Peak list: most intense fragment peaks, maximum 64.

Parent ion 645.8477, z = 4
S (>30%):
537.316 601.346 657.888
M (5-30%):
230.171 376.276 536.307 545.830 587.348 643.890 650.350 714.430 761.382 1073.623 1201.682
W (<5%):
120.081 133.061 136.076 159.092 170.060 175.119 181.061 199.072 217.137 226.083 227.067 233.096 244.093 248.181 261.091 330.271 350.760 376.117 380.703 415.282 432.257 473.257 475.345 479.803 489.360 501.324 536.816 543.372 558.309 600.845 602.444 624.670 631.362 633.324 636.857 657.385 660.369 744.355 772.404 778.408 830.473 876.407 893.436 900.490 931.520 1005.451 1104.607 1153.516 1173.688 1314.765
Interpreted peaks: tag ion 230.17, internal-ME-CO 233.10, internal-DQ 244.09, internal-ME 261.09, b2²⁺ 350.76, internal-MED 376.12, y1 376.28, b3²⁺ 415.28, b4²⁺ 479.80, y2 536.31, b5²⁺ 537.32, b6²⁺ 601.35, y3-NH3 633.32, y3 650.35, b7²⁺ 657.89, b8²⁺ 714.43, y4-NH3 761.38, y4 778.41, y12²⁺ 876.41, y5 893.44, y6-NH3 1005.45, b5 1073.62, y7 1153.52, a6 1173.69, b6 1201.68, b7 1314.77
Leading candidate: [TMT6plex]-K[TMT6plex]LEEDQIIMEDQNC[Carbamidomethyl]K[TMT6plex]
Match confidence: 99%
Close rivals: none found
Modifications: a TMT 6/10/11-plex tag on the N-terminus, a TMT 6/10/11-plex tag on K1, carbamidomethylation on C14 and a TMT 6/10/11-plex tag on K15
Chemical formula: C101[13C]12H189N24[15N]3O36S2
Monoisotopic mass: 2579.3544 Da
Intensity explained: 73%
Bond coverage: 12 of 14
Protein match: Myosin-9 (Myh9, Q8VDD5)
Protein positions: 975-989
Species: Mus musculus
Residues whose order the peaks leave open: K1-L2, M9-E10

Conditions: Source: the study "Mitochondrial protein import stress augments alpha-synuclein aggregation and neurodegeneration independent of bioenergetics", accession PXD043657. The sample is from Mus musculus. Recorded for this sample: material: spinal cord, Triton X-100 insoluble fraction; extract: 0.5% Triton X-100 insoluble fraction. The peptides come from proteins digested with trypsin. Data acquired on Orbitrap Fusion Lumos.